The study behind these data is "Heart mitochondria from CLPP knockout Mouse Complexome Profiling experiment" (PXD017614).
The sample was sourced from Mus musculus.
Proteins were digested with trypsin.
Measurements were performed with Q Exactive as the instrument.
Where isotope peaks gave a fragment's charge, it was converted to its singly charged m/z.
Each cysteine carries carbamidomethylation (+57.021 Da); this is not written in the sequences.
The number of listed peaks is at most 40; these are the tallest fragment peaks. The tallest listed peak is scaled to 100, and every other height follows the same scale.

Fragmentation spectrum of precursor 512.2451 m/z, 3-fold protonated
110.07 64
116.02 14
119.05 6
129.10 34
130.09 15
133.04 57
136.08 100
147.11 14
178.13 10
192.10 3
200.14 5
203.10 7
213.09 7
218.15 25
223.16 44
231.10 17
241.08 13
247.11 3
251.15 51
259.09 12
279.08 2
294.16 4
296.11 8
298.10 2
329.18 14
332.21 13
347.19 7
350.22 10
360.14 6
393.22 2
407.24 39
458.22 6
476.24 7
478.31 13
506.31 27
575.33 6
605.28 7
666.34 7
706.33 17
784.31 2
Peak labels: y1 +K 147.11, y2 +A 218.15, y3 +E 347.19, y4 +E 476.24, y5 +E 605.28, y6 +T 706.33, b2 +HL 251.15, b3 +V 350.22, b4 +G 407.24, b5 +V 506.31, b6 +C 666.34, y1-H2O 129.10, y1-NH3 130.09, y2-H2O 200.14, y3-H2O 329.18, y4-H2O 458.22, b3-H2O 332.21, a2 223.16, a5 478.31, TE-CO internal 203.10, TE-H2O internal 213.09, TE internal 231.10, EE-H2O internal 241.08, EE internal 259.09, TEE internal 360.14, imm. H 110.07, imm. C(cam) 133.04, imm. Y 136.08
Top candidate: HLVGVCYTEEEAK
Match confidence: confident
Molecular formula: C66H103N17O23S; Monoisotopic mass: 1533.7133 Da; Intensity explained: 91%; Cleavages seen: 11 of 12; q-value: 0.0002; Species: Mus musculus